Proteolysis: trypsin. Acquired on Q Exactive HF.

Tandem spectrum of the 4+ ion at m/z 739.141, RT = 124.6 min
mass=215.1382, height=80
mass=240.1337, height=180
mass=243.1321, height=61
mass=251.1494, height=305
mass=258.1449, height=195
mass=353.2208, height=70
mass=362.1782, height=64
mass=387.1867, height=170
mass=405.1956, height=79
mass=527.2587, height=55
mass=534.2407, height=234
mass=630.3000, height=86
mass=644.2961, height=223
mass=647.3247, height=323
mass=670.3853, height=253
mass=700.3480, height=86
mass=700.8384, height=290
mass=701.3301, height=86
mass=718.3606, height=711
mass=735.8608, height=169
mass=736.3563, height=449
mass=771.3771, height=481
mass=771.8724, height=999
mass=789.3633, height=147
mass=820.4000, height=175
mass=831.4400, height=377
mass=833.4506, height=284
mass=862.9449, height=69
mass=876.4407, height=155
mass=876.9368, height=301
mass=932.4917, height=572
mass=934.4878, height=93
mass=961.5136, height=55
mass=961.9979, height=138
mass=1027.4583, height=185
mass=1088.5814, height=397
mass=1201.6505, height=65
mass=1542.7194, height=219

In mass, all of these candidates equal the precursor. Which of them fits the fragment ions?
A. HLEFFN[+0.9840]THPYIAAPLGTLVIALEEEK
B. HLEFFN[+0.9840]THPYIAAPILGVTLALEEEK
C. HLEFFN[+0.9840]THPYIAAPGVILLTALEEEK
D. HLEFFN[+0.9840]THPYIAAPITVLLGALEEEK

Choice B (HLEFFN[+0.9840]THPYIAAPILGVTLALEEEK).

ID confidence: 0.95
Peaks accounted for: y3 405.1956; y4 534.2407; y5 647.3247; y6 718.3606; y7 831.4400; y8 932.4917; y10 1088.5814; y11 1201.6505; b2 251.1494; b4 527.2587; b6 789.3633; b8 1027.4583; b10^2 644.2961; b11^2 700.8384; b12^2 736.3563; b13 1542.7194; b13^2 771.8724; b14^2 820.4000; b15^2 876.9368; b17^2 961.9979; y2-18 258.1449; y3-18 387.1867; y5-17 630.3000; y6-18 700.3480; y6-17 701.3301; b3-18 362.1782; internal-TL 215.1382; internal-AAP 240.1337; internal-LE 243.1321; internal-IAAP 353.2208